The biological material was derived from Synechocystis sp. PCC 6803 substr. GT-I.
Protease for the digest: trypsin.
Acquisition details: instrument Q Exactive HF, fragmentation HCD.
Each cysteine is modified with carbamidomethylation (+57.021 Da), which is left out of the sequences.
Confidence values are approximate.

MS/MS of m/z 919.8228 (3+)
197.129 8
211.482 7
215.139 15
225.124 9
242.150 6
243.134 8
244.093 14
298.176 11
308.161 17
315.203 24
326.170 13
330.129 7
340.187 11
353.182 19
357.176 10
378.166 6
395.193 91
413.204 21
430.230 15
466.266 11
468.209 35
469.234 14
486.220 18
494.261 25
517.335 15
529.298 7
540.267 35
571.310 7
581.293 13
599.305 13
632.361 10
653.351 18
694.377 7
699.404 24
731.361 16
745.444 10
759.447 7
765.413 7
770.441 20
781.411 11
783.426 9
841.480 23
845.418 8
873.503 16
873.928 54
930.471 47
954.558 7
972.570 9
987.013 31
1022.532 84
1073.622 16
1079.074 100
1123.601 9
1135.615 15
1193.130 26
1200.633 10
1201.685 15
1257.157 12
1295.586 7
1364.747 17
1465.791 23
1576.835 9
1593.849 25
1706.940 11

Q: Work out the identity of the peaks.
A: 517.335 y5 | 632.361 y6 +D | 745.444 y7 +L | 873.503 y8 +Q | 972.570 y9 +V | 1073.622 y10 +T | 1201.685 y11 +Q | 1364.747 y12 +Y | 1465.791 y13 +T | 1593.849 y14 +Q | 1706.940 y15 +I | 1123.601 y20++ | 326.170 b3 +(pyro)-QTI | 413.204 b4 +S | 954.558 y9-H2O | 1576.835 y14-NH3 | 308.161 b3-H2O | 395.193 b4-H2O | 494.261 b5-H2O | 298.176 a3 | 330.129 EEA internal | 340.187 PIE internal | 357.176 QLD internal | 540.267 PIEEA internal | 653.351 PIEEAI internal

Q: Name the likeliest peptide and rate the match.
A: (pyro)-QTISVPIEEAIQTYQTVQLDGTLVK
Certainty: very strong
Could also be: nothing close
Likely also present: ELQDIIAILGLDELSEEDRLTVDR (3+, m/z 919.15): 243.134 b2 | 486.220 b4 | 599.305 b5 | 759.447 y6 | 783.426 b7